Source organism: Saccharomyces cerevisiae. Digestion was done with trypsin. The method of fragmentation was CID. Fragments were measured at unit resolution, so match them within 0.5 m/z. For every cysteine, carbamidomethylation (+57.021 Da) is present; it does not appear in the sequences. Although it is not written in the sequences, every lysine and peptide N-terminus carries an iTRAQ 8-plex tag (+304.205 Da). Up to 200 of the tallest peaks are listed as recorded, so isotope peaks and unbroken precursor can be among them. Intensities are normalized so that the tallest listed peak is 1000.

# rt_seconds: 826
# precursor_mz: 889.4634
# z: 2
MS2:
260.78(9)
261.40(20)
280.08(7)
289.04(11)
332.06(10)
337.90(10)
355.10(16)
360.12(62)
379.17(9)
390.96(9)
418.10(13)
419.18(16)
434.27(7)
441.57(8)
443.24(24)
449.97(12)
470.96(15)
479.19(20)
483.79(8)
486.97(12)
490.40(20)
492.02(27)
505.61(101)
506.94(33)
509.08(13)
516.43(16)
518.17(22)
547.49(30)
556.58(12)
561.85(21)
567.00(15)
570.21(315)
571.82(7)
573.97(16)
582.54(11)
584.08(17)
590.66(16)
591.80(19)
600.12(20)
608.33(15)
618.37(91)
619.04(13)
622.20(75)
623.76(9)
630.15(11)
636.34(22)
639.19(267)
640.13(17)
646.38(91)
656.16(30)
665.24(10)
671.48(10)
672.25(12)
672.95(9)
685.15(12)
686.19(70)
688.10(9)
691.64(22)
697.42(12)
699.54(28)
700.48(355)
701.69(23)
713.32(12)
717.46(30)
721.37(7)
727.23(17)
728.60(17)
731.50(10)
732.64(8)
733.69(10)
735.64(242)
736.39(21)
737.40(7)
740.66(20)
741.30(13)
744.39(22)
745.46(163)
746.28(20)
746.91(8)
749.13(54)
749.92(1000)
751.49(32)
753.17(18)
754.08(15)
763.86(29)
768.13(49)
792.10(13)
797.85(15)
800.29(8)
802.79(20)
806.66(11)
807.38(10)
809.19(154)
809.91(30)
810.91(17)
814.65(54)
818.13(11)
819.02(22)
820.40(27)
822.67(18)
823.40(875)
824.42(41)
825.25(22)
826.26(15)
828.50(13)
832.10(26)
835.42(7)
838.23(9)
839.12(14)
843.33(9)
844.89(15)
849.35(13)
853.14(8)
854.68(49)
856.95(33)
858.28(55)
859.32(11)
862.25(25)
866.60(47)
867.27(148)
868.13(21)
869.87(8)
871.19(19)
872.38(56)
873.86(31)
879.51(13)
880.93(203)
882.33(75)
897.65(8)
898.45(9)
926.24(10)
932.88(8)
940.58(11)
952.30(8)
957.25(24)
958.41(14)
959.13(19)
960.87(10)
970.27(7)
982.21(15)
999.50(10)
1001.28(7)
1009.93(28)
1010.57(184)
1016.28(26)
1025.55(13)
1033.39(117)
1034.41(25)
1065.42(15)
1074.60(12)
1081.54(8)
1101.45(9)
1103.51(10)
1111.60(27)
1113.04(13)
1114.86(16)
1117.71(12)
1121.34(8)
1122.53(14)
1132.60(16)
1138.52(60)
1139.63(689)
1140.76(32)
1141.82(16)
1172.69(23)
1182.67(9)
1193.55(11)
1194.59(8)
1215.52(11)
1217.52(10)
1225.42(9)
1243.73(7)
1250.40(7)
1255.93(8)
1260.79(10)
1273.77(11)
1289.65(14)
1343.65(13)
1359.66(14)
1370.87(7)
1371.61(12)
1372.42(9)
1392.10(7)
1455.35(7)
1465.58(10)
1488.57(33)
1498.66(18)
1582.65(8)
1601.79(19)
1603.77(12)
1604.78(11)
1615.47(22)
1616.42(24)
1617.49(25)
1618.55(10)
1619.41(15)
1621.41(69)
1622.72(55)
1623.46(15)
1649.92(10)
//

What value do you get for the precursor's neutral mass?
A neutral mass of 1776.912 Da follows from (m/z − 1.00728) × 2.

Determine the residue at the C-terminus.
Asparagine (N).

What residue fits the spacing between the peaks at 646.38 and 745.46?
It works out to 99.08, which fits valine (V) (residue mass 99.07).

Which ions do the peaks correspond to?
639.19 -> y(5), 1033.39 -> y(8), 518.17 -> b(2), 646.38 -> b(3), 745.46 -> b(4), 1010.57 -> b(6), 505.61 -> b(6)++, 1139.63 -> b(7), 570.21 -> b(7)++, 700.48 -> b(9)++, 749.92 -> b(10)++, 823.40 -> b(11)++, 618.37 -> a(3), 717.46 -> a(4), 1111.60 -> a(7), 640.13 -> y(5) iso1, 746.28 -> b(4) iso1, 1034.41 -> y(8) iso1, 1140.76 -> b(7) iso1

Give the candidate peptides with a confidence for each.
* NVQVHQEPYVFN (99%)

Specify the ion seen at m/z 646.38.
m/z 646.38 is labelled b(3), which refers to the first 3 residues (NVQ), charge 1+.